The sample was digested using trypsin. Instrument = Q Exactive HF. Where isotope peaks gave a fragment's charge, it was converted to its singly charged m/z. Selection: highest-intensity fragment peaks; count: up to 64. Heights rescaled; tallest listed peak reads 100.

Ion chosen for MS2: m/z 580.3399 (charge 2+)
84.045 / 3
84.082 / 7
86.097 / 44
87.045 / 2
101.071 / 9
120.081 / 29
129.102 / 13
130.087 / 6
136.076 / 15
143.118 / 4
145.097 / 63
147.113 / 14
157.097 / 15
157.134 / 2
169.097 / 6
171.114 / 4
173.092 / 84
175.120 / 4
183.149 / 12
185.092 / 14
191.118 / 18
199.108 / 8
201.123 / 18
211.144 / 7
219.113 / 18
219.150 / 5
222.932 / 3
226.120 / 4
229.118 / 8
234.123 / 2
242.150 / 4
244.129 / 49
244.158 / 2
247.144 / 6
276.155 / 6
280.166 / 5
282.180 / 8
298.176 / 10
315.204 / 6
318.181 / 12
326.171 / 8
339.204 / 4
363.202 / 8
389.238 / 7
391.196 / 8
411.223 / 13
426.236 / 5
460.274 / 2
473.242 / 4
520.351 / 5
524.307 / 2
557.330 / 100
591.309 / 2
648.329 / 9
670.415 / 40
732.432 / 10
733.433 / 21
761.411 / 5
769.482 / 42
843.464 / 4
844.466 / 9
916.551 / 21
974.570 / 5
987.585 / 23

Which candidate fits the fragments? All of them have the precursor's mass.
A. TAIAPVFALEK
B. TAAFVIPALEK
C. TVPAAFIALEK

TAAFVIPALEK, candidate B.

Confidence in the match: high
Interpreted peaks: 557.330 y5, 173.092 b2, 145.097 a2, 244.129 b3, 86.097 immonium L/I, 769.482 y7, 670.415 y6, 120.081 immonium F, 987.585 y9, 916.551 y8, 191.118 AF-28 internal, 219.113 AF internal, 147.113 y1, 411.223 PALE internal, 129.102 y1-18, 318.181 AFV internal, 183.149 IP-28 internal, 391.196 b4, 282.180 IPA internal, 363.202 a4, 389.238 y3, 211.144 IP internal, 84.082 immonium K-17, 169.097 PA internal, 247.144 FV internal, 130.087 y1-17, 276.155 y2, 219.150 FV-28 internal, 226.120 b3-18, 84.045 immonium E-18, 460.274 y4